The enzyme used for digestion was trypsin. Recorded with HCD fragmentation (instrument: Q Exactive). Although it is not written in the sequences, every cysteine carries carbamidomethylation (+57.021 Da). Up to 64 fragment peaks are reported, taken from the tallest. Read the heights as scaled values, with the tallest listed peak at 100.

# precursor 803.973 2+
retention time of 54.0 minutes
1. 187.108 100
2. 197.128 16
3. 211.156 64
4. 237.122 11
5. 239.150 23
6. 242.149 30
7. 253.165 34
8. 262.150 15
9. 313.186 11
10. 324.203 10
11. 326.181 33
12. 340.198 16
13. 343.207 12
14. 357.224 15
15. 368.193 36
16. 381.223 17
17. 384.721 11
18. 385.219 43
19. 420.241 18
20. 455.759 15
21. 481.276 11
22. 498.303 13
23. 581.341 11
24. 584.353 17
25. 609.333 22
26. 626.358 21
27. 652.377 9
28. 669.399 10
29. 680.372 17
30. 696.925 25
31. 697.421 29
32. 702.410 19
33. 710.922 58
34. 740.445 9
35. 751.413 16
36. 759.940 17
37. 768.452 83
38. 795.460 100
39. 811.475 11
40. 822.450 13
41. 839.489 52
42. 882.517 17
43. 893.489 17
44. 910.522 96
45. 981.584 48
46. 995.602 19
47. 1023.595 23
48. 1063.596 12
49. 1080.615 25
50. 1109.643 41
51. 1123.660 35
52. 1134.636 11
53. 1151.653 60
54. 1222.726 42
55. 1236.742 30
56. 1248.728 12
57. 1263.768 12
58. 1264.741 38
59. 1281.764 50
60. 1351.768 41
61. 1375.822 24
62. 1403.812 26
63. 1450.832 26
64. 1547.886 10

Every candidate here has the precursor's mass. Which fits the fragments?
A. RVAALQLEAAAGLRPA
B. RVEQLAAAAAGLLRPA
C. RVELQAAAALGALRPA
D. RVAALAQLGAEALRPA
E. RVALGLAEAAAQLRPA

C - RVELQAAAALGALRPA.

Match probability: 99%
Peak annotations:
- y2, 187.108
- b2-NH3, 239.150
- int. LQ, 242.149
- int. LQA, 313.186
- y3-NH3, 326.181
- y3, 343.207
- a3, 357.224
- b3-NH3, 368.193
- b3, 385.219
- b8++, 420.241
- b9++, 455.759
- b4-NH3, 481.276
- b4, 498.303
- y6, 584.353
- b5-NH3, 609.333
- b5, 626.358
- b6-NH3, 680.372
- b14-NH3++, 702.410
- b14++, 710.922
- b7-NH3, 751.413
- precursor-NH3++, 795.460
- b8-NH3, 822.450
- b9-NH3, 893.489
- y11, 981.584
- a10, 995.602
- b10, 1023.595
- b11-NH3, 1063.596
- b11, 1080.615
- y12, 1109.643
- a12, 1123.660
- b12-NH3, 1134.636
- b12, 1151.653
- y13, 1222.726
- a13, 1236.742
- b13, 1264.741
- y14, 1351.768
- b14-NH3, 1403.812
- y15, 1450.832